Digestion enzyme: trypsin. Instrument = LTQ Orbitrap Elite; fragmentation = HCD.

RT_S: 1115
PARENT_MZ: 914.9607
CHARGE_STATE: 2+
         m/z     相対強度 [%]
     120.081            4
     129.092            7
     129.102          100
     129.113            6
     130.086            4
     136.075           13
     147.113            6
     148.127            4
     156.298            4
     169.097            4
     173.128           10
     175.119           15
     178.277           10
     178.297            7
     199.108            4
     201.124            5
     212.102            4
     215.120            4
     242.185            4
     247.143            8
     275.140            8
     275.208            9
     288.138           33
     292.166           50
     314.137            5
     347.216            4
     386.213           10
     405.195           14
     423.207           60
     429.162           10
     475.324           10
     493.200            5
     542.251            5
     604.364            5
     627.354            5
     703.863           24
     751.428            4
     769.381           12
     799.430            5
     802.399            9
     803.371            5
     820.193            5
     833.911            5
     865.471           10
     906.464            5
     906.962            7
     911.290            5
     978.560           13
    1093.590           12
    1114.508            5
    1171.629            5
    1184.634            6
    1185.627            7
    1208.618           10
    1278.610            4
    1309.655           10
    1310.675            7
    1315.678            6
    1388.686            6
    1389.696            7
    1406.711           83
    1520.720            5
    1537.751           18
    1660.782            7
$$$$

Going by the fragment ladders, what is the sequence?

Precursor: m/z 914.9607; charge: 2+; neutral mass: 1827.907 Da.

y series | from C-terminus | start H2O + H+ (19.018):
y1 147.113: +128.095 = K
y2 275.208: +128.095 = K
y4 475.324: +200.116 = a gap that may be L/I + S, or T + V (this step gives no order)
y5 604.364: +129.040 = E
y6 751.428: +147.064 = F
y7 865.471: +114.043 = N
y8 978.560: +113.089 = L/I
y9 1093.590: +115.030 = D
y10 1208.618: +115.028 = D
y11 1309.655: +101.037 = T
y12 1406.711: +97.056 = P
y13 1537.751: +131.040 = M
Difference between MH+ and the last y ion: 291.16 = a gap that may be K + Y (this step gives no order)

b ladder, read from the N-terminal end, beginning with a proton (1.007):
b2 292.166: +291.159 = a gap that may be K + Y (this step gives no order)
b3 423.207: +131.041 = M

Putting the steps together: [291.159 Da]MPTDDLNFE[200.116 Da]KK. This is not a full sequence. Each L may be isoleucine.

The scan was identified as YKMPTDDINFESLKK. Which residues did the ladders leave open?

291.159 Da is YK, whose residues add up to 291.158.
200.116 Da is SL, whose residues add up to 200.116.
Peptide mass: 1827.908 Da (calculated).

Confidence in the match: 99%
Fragment assignments: y1+ +K = 147.113, y2+ +K = 275.208, y4+ +SL = 475.324, y5+ +E = 604.364, y6+ +F = 751.428, y7+ +N = 865.471, y8+ +I = 978.560, y9+ +D = 1093.590, y10+ +D = 1208.618, y11+ +T = 1309.655, y12+ +P = 1406.711, y12++ = 703.863, y13+ +M = 1537.751, y13++ = 769.381, b2+ +YK = 292.166, b3+ +M = 423.207, y1-H2O+ = 129.102, y1-NH3+ = 130.086, y12-NH3+ = 1389.696, y13-NH3+ = 1520.720, b2-NH3+ = 275.140, b3-H2O+ = 405.195, internal-SL-CO = 173.128, internal-PT = 199.108, internal-SL = 201.124, internal-LK = 242.185, internal-PTD = 314.137, internal-PTDD = 429.162, imm(F) = 120.081, imm(Y) = 136.075